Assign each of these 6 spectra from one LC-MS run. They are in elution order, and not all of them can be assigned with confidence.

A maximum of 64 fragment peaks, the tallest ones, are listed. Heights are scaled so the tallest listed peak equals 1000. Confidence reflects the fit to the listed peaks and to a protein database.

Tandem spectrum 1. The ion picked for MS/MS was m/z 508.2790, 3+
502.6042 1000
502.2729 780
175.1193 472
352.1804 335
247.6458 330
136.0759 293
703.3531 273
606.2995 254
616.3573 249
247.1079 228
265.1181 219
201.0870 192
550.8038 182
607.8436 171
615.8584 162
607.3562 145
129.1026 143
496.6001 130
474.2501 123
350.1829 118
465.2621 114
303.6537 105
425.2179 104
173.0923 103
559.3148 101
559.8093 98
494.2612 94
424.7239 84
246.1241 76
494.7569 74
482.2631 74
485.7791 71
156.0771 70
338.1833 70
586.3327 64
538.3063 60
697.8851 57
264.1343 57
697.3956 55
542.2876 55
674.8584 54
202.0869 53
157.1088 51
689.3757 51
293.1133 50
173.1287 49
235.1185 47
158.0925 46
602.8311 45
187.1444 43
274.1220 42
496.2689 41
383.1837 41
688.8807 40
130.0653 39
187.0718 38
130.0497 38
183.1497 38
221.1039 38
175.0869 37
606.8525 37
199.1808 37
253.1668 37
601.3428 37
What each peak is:
Imm-Y	136.0759
y1-H2O	157.1088
y1-NH3	158.0925
y1	175.1193
y3++	247.6458
a2	265.1181
b2	293.1133
y4-NH3++	303.6537
y6++	424.7239
y10+++	465.2621
y7-NH3++	494.2612
parent-H2O+++	502.2729
parent-NH3+++	502.6042
y8-NH3++	550.8038
y8++	559.3148
y4-NH3	606.2995
y9-H2O++	606.8525
y9++	615.8584
b10++	674.8584
y10-NH3++	688.8807
y10++	697.3956
Proposed peptide: Q[Deamidated]YLLRPQEYRR 0.95
Chemical formula: C68H107N21O19
Calculated mass: 1521.8052 Da
Precursor error: +6.5 ppm
Backbone bonds with an ion: 6 of 10
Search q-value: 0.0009
From protein: Gamma-crystallin C (CRYGC, P07315)
Taxon: Homo sapiens
Residues whose order the peaks leave open: L4-R5, P6-E8, Y9-R10

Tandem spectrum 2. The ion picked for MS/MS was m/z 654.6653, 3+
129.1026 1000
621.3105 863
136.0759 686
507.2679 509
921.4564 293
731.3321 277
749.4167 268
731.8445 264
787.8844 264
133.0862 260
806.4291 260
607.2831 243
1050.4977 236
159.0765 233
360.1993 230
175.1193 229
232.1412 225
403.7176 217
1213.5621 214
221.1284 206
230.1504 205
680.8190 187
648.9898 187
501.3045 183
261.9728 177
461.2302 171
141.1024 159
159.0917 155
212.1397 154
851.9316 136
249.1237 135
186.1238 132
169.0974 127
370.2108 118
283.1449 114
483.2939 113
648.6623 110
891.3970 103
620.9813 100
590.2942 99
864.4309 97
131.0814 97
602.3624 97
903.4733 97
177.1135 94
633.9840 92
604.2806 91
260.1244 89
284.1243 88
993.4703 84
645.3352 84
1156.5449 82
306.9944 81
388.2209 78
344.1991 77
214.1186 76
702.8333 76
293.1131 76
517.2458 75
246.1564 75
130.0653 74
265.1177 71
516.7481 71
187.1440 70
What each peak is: no ion series assigned
Proposed peptide: unknown

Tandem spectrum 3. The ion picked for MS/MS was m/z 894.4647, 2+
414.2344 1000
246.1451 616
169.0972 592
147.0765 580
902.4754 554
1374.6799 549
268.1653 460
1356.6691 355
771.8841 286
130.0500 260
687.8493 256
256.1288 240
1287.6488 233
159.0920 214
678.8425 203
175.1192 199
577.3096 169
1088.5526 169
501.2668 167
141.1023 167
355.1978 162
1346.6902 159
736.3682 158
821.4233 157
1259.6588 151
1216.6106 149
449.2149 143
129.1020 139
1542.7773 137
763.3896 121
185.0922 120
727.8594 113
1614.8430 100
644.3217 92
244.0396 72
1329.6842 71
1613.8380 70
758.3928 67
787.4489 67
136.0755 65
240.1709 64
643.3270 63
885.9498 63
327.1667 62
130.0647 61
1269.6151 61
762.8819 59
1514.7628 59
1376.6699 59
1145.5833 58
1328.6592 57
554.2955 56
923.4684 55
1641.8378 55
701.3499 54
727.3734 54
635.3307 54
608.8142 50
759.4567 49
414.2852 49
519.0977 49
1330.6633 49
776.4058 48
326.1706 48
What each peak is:
y1-NH3	130.0500
Imm-Y	136.0755
int(PA-CO)	141.1023
y1	147.0765
Imm-W	159.0920
int(PA)	169.0972
int(SP)	185.0922
y2	246.1451
int(ASP)	256.1288
int(PAV)	268.1653
int(PID)	326.1706
int(AASP)	327.1667
int(SPAV)	355.1978
y4	414.2344
b3	449.2149
y5	501.2668
y6-H2O	554.2955
b4	577.3096
b10++	608.8142
b11++	644.3217
b12-H2O++	678.8425
b12++	687.8493
b13-NH3++	727.8594
b13++	736.3682
a6	759.4567
b14-H2O++	762.8819
b14++	771.8841
b6	787.4489
b15++	821.4233
parent-NH3++	885.9498
b7	902.4754
b8	1088.5526
b9	1145.5833
b10	1216.6106
a11	1259.6588
b11	1287.6488
a12	1346.6902
b12-H2O	1356.6691
b12	1374.6799
b14	1542.7773
a15	1613.8380
a15 isotope	1614.8430
b15	1641.8378
Proposed peptide: EYRKPIDWGAASPAVQ 0.98
Chemical formula: C81H122N22O24
Calculated mass: 1786.9002 Da
Precursor error: +8.2 ppm
Backbone bonds with an ion: 12 of 15
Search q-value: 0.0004
From protein: Gamma-crystallin S (CRYGS, P22914)
Taxon: Homo sapiens
Termini: one end was not made by the enzyme
Residues whose order the peaks leave open: E1-R3, P5-I6

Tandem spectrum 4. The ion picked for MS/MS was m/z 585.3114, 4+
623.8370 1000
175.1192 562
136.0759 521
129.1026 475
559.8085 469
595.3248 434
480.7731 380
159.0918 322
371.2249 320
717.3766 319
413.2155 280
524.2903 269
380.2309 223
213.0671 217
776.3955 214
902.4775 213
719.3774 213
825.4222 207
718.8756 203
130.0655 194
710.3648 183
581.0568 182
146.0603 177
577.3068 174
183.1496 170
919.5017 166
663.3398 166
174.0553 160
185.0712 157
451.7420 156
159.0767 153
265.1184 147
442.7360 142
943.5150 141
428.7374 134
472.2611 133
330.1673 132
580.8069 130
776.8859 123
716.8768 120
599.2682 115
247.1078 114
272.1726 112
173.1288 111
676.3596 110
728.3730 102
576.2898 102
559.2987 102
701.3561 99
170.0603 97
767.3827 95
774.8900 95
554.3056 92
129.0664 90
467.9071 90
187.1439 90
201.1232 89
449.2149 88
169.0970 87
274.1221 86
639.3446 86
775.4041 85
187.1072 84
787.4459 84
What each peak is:
int(GA)	129.0664
Imm-Y	136.0759
int(AS)	159.0767
Imm-W	159.0918
int(PA)	169.0970
y1	175.1192
a2	265.1184
b7-H2O++	442.7360
b3	449.2149
b7++	451.7420
y8-NH3++	472.2611
y8++	480.7731
y9++	524.2903
b4-H2O	559.2987
y10++	559.8085
b4	577.3068
parent-H2O++++	580.8069
parent-NH3++++	581.0568
y11++	595.3248
y12++	623.8370
y5-NH3	676.3596
y13-NH3++	710.3648
y13++	718.8756
y13++ isotope	719.3774
y14-H2O++	767.3827
y14++	776.3955
b6	787.4459
b7	902.4775
y8-NH3	943.5150
Proposed peptide: EYRKPIDW[Trp->Kynurenin]GAASPAVQSFRR 0.90
Chemical formula: C104H160N32O30
Calculated mass: 2337.1978 Da
Precursor error: +8.0 ppm
Backbone bonds with an ion: 10 of 19
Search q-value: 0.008
From protein: Gamma-crystallin S (CRYGS, P22914)
Taxon: Homo sapiens
Residues whose order the peaks leave open: E1-R3, P5-I6, P13-R19

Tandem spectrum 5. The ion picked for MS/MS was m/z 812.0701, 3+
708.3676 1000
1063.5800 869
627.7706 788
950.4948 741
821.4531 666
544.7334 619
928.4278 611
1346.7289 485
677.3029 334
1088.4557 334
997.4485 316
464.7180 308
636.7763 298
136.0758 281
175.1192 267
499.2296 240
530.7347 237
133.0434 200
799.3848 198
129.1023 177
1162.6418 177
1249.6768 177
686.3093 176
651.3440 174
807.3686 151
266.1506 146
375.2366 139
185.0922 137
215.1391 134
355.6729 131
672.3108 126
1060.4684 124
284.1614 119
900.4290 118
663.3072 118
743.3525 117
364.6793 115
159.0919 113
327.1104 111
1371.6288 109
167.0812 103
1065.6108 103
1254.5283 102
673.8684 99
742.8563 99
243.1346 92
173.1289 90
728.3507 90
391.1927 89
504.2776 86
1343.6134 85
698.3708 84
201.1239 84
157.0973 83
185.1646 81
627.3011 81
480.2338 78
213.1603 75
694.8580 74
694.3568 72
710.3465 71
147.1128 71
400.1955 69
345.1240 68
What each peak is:
Imm-C(cam)	133.0434
int(PS-CO)	157.0973
int(PS-H2O)	167.0812
int(TV-CO)	173.1289
y1	175.1192
int(PS)	185.0922
int(VL-CO)	185.1646
int(TV)	201.1239
int(VL)	213.1603
int(LE-CO)	215.1391
int(LE)	243.1346
int(PSV-H2O)	266.1506
int(PSV)	284.1614
int(C[Carbamidomethyl]PS-H2O)	327.1104
int(C[Carbamidomethyl]PS)	345.1240
b5-H2O++	355.6729
b5++	364.6793
y3	375.2366
b6-H2O++	391.1927
b6++	400.1955
b7++	464.7180
b3	480.2338
y4	504.2776
b8++	544.7334
b4	627.3011
b10-H2O++	627.7706
b10++	636.7763
y5	651.3440
y12++	673.8684
b11-H2O++	677.3029
b11++	686.3093
y6	708.3676
b5	728.3507
b12++	742.8563
b12++ isotope	743.3525
b6	799.3848
b13++	807.3686
y7	821.4531
a7	900.4290
b7	928.4278
y8	950.4948
a8	1060.4684
y9	1063.5800
b8	1088.4557
y10	1162.6418
y11	1249.6768
b10-H2O	1254.5283
y12	1346.7289
Proposed peptide: [Carbamidomethyl]-RHEFTAEC[Carbamidomethyl]PSVLELGFETVR 0.45; or RH[Carbamidomethyl]EFTAEC[Carbamidomethyl]PSVLELGFETVR 0.25; or RHE[Carbamidomethyl]FTAEC[Carbamidomethyl]PSVLELGFETVR 0.05
These differ only in where the modification sits.

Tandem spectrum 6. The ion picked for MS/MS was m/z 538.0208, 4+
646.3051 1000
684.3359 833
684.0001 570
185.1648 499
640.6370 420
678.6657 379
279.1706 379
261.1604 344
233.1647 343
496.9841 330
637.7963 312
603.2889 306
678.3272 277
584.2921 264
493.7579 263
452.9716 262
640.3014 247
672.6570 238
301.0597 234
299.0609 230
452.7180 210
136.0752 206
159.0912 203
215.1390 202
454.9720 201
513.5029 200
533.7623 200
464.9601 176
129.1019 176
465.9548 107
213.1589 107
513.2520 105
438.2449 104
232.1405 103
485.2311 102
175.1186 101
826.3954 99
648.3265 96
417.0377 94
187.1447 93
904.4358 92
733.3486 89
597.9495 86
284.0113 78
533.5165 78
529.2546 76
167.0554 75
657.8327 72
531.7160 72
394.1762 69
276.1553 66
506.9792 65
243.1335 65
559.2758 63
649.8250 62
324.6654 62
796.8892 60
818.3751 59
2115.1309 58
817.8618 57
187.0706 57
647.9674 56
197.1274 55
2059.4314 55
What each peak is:
Imm-Y	136.0752
Imm-W	159.0912
y1	175.1186
a2	185.1648
b2	213.1589
y2	232.1405
y4++	276.1553
y5-NH3++	324.6654
y7++	438.2449
y14++++	452.7180
y14++++ isotope	452.9716
y16++++	513.2520
y16++++ isotope	513.5029
parent-H2O++++	533.5165
parent-NH3++++	533.7623
y13+++	584.2921
y14+++	603.2889
y15+++	646.3051
y5-NH3	648.3265
y16+++	684.0001
y16+++ isotope	684.3359
y11++	733.3486
y12++	826.3954
y14++	904.4358
Proposed peptide: VLEGVWIFYELPNYRGR with a calcium ion in place of two protons (+37.947 Da); the site is not settled 0.90
From protein: Gamma-crystallin S (CRYGS, P22914)
Taxon: Homo sapiens

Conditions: The sample was taken from Homo sapiens. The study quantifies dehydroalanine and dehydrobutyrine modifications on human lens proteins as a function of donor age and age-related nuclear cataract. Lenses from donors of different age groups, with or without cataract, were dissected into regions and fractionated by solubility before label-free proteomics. Conditions of this sample: material: lens fiber cells; extract: urea-insoluble fraction; lens region: outer nucleus. Digest: trypsin. Note that the data were acquired on Q Exactive with HCD fragmentation.